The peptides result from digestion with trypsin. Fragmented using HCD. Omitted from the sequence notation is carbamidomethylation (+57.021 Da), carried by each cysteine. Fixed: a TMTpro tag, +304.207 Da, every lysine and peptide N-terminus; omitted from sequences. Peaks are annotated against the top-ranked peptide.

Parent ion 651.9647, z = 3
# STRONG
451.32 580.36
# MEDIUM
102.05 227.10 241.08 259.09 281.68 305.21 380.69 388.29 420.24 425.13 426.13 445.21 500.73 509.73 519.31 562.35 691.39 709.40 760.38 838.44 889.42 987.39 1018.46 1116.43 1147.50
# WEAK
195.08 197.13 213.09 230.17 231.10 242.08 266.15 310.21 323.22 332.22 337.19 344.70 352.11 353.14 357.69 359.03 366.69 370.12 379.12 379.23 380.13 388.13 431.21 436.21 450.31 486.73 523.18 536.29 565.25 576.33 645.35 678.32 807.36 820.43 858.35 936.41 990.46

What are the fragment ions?
y1	451.32
y2	580.36
y3	709.40
y4	838.44
b1	420.24
b2	519.31
b3	576.33
b5	858.35
b6	987.39
b7	1116.43
y2-H2O	562.35
y2-H2O++	281.68
y3-H2O	691.39
y4-H2O	820.43
b4-H3PO4	645.35
b5-H3PO4	760.38
b6-H3PO4	889.42
b7-H3PO4	1018.46
b8-H3PO4	1147.50
internal-EE-CO	231.10
internal-EE-H2O	241.08
internal-EE	259.09
internal-EEE-H2O	370.12
internal-EEE	388.13
immonium E	102.05
cleaved tag	305.21

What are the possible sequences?
DVGS(+79.97)DEEEEEK 0.99

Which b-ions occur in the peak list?
b1, b2, b3, b5, b6 and b7.

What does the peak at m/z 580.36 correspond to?
m/z 580.36, ion y2, the last 2 residues (EK), charge 1+.